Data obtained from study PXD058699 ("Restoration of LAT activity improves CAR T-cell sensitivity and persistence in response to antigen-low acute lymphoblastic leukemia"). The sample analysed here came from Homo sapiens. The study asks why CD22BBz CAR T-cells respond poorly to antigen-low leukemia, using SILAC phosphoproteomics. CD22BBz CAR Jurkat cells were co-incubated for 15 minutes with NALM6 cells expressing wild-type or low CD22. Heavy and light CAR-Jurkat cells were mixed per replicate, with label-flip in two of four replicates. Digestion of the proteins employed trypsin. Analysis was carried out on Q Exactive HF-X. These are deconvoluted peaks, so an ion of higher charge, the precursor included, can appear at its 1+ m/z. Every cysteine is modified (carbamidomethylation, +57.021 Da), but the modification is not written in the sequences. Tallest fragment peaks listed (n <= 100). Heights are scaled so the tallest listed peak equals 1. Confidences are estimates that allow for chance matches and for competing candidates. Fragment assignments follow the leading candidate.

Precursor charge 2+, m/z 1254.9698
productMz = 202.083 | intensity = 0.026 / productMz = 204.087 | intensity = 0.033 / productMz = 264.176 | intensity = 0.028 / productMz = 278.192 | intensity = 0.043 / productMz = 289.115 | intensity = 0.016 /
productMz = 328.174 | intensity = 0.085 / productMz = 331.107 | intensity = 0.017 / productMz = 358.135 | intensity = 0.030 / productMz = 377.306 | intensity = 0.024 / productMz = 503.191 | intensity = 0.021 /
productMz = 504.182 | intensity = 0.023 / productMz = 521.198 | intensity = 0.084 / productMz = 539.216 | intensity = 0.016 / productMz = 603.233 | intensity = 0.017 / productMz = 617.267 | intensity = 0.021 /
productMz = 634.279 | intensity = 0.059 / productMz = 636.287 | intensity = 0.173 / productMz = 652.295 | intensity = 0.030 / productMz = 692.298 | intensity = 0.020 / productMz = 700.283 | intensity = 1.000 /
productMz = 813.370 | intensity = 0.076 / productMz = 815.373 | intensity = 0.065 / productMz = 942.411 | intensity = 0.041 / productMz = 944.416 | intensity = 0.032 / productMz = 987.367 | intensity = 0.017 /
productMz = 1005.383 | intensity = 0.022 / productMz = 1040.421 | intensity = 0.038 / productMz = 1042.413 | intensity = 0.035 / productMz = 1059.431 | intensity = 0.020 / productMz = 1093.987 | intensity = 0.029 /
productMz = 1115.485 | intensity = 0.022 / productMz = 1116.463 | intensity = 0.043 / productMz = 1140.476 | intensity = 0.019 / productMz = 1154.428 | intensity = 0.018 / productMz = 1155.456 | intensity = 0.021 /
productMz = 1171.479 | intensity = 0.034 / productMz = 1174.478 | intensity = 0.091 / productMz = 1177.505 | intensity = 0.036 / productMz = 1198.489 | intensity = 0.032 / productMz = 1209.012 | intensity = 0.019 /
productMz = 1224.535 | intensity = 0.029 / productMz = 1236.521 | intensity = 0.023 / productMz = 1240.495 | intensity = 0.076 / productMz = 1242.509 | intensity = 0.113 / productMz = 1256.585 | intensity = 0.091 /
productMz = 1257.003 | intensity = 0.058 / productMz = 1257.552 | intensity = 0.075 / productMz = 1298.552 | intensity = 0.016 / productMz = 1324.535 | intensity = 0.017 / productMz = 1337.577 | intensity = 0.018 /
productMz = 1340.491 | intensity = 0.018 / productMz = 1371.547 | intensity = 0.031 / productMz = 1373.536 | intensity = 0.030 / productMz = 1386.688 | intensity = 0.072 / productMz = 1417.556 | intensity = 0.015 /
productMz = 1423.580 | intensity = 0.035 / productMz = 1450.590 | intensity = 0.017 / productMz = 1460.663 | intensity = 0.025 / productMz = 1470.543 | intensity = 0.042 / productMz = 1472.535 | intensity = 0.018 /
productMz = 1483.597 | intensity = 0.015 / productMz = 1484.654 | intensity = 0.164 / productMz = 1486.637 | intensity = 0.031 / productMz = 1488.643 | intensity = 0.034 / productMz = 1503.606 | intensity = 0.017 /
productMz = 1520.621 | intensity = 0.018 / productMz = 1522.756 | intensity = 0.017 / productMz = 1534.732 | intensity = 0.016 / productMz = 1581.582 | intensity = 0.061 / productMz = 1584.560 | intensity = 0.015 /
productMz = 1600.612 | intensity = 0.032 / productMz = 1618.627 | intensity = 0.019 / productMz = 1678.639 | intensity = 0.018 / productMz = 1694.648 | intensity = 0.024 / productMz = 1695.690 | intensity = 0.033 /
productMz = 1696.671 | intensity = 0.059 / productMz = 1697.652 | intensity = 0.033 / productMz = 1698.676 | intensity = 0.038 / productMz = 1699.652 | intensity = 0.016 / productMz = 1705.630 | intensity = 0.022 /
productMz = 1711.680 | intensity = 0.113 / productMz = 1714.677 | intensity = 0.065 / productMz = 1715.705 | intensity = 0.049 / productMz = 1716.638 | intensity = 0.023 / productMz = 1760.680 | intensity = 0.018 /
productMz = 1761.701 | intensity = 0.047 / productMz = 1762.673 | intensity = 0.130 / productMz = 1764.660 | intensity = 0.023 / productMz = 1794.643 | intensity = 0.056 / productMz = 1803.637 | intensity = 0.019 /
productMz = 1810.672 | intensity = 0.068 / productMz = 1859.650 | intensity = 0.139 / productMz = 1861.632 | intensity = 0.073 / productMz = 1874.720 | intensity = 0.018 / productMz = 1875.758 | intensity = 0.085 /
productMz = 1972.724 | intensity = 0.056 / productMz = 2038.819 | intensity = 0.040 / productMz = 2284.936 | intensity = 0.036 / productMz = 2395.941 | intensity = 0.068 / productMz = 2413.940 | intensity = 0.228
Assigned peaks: {"328.174": "y2", "603.233": "y4", "700.283": "y5", "813.370": "y6", "942.411": "y7", "1154.428": "y20²⁺", "202.083": "b2", "289.115": "b3", "539.216": "b5", "652.295": "b6", "1040.421": "b10", "264.176": "y2-CH4SO", "636.287": "y5-CH4SO", "1240.495": "y11-H3PO4", "1371.547": "y12-H3PO4", "358.135": "b4-H2O", "521.198": "b5-H2O", "634.279": "b6-H2O", "692.298": "b7-NH3", "1711.680": "b17-H3PO4"}
Best candidate: SNSSYLGSDEMGS(+79.97)GDELPCDM(+15.99)R(+6.02) (confident)
Formula: C88[13C]6H148N27O45PS3 | Precursor mass error: +1.1 ppm | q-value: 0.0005 | Organism: Homo sapiens | Order not fixed by the main ion series: S1-N2, S4-Y5, G7-E10, M11-D15, C19-D20, M21-R22